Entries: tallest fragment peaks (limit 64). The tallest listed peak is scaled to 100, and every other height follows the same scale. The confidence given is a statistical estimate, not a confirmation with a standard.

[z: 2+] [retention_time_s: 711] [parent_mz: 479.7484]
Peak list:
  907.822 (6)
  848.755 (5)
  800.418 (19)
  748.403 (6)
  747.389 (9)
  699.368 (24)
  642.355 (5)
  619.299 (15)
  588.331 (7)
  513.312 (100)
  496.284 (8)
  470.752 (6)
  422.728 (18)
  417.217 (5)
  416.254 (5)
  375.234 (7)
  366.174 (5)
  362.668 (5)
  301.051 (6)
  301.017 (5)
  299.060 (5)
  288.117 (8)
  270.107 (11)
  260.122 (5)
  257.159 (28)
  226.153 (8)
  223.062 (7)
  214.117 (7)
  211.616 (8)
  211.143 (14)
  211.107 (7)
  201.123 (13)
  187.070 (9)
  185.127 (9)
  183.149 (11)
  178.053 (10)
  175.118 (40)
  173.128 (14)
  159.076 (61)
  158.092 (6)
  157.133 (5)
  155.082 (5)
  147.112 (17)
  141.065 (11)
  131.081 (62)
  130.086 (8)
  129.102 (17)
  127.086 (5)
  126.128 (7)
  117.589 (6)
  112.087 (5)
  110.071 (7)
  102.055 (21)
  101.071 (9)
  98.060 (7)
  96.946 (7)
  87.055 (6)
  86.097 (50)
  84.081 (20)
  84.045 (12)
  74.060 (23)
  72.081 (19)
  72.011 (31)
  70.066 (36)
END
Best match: SATGEPLQR (0.99)
Modifications: none
Formula: C39H67N13O15
Monoisotopic mass: 957.4880 Da
Precursor mass error: -6.0 ppm
Protein match: Deoxyribodipyrimidine photo-lyase (phrA, A0A0K2G6U9)
Position in protein: 138-146
Precursor neutral mass: 957.482 Da
Order not shown by the fragments: S1-A2, L7-Q8
Explained peaks:
- y4, 513.31
- a2, 131.08
- b2, 159.08
- L/I immonium, 86.10
- y1, 175.12
- P immonium, 70.07
- y4++, 257.16
- y6, 699.37
- T immonium, 74.06
- E immonium, 102.06
- y7, 800.42
- PL internal, 211.14
- E-H2O immonium, 84.05
- PL-CO internal, 183.15
- TGE-H2O internal, 270.11
- b2-H2O, 141.07
- Q immonium, 101.07
- GE internal, 187.07
- TGE internal, 288.12
- y4-NH3, 496.28
- y1-NH3, 158.09
- y5, 642.36
- R-NH3 immonium, 112.09
- y3, 416.25
- b3, 260.12

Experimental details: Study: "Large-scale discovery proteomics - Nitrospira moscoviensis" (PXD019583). The sample derives from Nitrospira moscoviensis. Recorded for this sample: run type: fraction series; strain: M-1; genome: NZ_CP011801.1; material: cells; medium: NOB mineral salts medium with nitrite; setting: membrane bioreactor, steady state; extract: soluble protein fraction, high pH reversed-phase fractionated; fraction: high pH fraction 1. Cleaved with trypsin. Tandem mass spectra were obtained on Q Exactive.